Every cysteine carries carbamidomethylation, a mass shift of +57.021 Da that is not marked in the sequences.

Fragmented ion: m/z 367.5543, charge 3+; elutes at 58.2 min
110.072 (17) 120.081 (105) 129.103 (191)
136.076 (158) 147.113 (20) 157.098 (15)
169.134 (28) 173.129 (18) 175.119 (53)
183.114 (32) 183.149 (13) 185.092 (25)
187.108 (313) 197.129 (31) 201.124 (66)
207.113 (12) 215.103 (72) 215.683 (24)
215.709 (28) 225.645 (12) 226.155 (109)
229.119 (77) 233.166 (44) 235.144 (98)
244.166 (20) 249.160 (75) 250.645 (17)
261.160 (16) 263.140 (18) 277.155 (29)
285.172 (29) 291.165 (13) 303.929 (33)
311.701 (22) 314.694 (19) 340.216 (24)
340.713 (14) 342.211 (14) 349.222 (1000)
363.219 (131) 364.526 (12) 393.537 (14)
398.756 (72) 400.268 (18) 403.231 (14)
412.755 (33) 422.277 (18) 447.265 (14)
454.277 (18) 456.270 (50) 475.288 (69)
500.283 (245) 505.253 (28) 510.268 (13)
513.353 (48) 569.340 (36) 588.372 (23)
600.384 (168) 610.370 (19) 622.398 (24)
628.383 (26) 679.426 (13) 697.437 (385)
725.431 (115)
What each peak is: imm. Y 136.08, y1 175.12, a2 249.16, y4++ 250.65, b2 277.16, y5++ 314.69, b6-H2O++ 340.71, y6++ 363.22, y3 403.23, y7++ 412.76, int(VPKP) 422.28, y4 500.28, y5-H2O 610.37, y5 628.38, y6 725.43
Ranking:
#1 IYVPKPLDR - firm
Formula: C52H85N13O13 | Explained intensity: 21% | Cleavages seen: 6 of 8 | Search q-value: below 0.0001 | Source protein: Protein O-glucosyltransferase 3 (Poglut3, G5E897) | Residues: 82-90 | Residues whose order the peaks leave open: I1-Y2, L7-D8

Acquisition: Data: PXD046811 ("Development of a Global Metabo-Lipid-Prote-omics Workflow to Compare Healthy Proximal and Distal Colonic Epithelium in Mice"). organism=Mus musculus. Experimental condition: genotype: wild type; health: healthy. Proteins were proteolysed with trypsin. Note that the data were acquired on Q Exactive HF-X with HCD fragmentation.